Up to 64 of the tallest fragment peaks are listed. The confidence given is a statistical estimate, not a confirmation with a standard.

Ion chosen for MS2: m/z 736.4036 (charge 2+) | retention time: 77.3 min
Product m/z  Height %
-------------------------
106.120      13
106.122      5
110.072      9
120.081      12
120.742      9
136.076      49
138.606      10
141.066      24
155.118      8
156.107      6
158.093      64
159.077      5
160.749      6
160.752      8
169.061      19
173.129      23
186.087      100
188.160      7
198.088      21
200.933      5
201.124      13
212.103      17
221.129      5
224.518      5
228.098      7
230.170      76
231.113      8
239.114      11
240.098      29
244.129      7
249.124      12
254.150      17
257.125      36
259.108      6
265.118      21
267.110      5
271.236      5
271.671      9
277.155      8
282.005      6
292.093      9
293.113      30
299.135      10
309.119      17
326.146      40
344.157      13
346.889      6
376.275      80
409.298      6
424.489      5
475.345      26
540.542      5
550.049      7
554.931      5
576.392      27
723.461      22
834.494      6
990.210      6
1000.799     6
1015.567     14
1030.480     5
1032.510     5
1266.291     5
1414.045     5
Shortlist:
1. NAASIYEFTVK(+229.16) (prob. 0.99)
Precursor mass error: +0.3 ppm | Matched intensity: 72% | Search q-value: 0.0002 | Observed mass: 1470.793 Da | Residues whose order the peaks leave open: N1-A2, Y6-E7
Fragment annotation: 120.081: immonium F, 136.076: immonium Y, 141.066: internal AS-H2O, 158.093: a2, 159.077: internal AS, 169.061: b2-NH3, 173.129: internal SI-CO, 186.087: b2, 201.124: internal SI, 221.129: internal FT-CO, 230.170: cleaved tag, 231.113: internal FT-H2O, 239.114: b3-H2O, 240.098: b3-NH3, 249.124: internal FT, 257.125: b3, 265.118: internal YE-CO, 277.155: internal IY, 293.113: internal YE, 326.146: b4-H2O, 344.157: b4, 376.275: y1, 475.345: y2, 576.392: y3, 723.461: y4, 834.494: y5-H2O, 1015.567: y6

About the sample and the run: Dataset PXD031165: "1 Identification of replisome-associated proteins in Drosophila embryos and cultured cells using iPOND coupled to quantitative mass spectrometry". In terms of species, the sample is from Drosophila melanogaster. Recorded for this sample: material: whole embryos; time: 3-5 h after egg laying (post-MZT); extract: iPOND streptavidin pull-down of EdU-labelled nascent chromatin; multiplexed conditions: EdU pulse and thymidine chase replicates. Proteolysis: trypsin. The spectra were recorded with HCD fragmentation.